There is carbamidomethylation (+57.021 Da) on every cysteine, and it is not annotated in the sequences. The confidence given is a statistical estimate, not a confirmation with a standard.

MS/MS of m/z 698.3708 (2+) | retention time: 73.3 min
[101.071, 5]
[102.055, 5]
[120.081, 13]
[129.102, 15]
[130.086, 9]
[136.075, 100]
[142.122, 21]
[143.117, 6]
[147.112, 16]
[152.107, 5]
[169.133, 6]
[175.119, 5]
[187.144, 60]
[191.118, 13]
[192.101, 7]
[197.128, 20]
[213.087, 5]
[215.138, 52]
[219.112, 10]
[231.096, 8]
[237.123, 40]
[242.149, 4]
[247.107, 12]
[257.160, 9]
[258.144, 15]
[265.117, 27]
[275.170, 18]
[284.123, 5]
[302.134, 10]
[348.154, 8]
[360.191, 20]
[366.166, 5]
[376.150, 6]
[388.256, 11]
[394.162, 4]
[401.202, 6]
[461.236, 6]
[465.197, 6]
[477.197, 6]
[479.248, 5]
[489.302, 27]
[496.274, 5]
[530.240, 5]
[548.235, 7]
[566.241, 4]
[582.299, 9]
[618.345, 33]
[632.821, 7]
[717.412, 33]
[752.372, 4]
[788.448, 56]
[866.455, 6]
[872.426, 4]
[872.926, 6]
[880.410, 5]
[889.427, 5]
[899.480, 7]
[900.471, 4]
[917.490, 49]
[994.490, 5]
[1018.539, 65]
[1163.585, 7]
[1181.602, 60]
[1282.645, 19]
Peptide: ITYTEAVETLQK
P(correct): 0.99
PTMs: none; Elemental formula: C62H102N14O22; Precursor mass error: -1.6 ppm; Intensity explained: 86%; Neutral mass: 1394.727 Da; Order taken from the database: none
Peak assignments: 147.112 = y1; 275.170 = y2; 388.256 = y3; 489.302 = y4; 618.345 = y5; 717.412 = y6; 788.448 = y7; 917.490 = y8; 1018.539 = y9; 1181.602 = y10; 1282.645 = y11; 215.138 = b2; 479.248 = b4; 129.102 = y1-H2O; 130.086 = y1-NH3; 257.160 = y2-H2O; 258.144 = y2-NH3; 899.480 = y8-H2O; 900.471 = y8-NH3; 1163.585 = y10-H2O; 582.299 = y10-H2O²⁺; 632.821 = y11-H2O²⁺; 197.128 = b2-H2O; 360.191 = b3-H2O; 461.236 = b4-H2O; 889.427 = b8-H2O; 187.144 = a2; 213.087 = int TE-H2O; 231.096 = int TE; 237.123 = int TY-CO; 242.149 = int LQ; 247.107 = int TY-H2O; 265.117 = int TY; 284.123 = int TEA-H2O; 302.134 = int TEA; 348.154 = int TYT-H2O; 366.166 = int TYT; 376.150 = int YTE-H2O; 394.162 = int YTE; 401.202 = int TEAV; 465.197 = int YTEA; 101.071 = immonium Q; 102.055 = immonium E; 136.075 = immonium Y

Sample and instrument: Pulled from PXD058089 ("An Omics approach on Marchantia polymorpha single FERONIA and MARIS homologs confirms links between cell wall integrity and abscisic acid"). In terms of species, the sample is from Marchantia polymorpha. Sample details: run type: fraction series; material: thallus with rhizoids; pooled conditions: Tak-1, Tak-2, Mpfer-1, Mpmri-1; extract: strong cation exchange fractionation; fraction: SCX fraction 6. Peptides were produced with trypsin as the protease. MS instrument: Q Exactive Plus | fragmentation: HCD.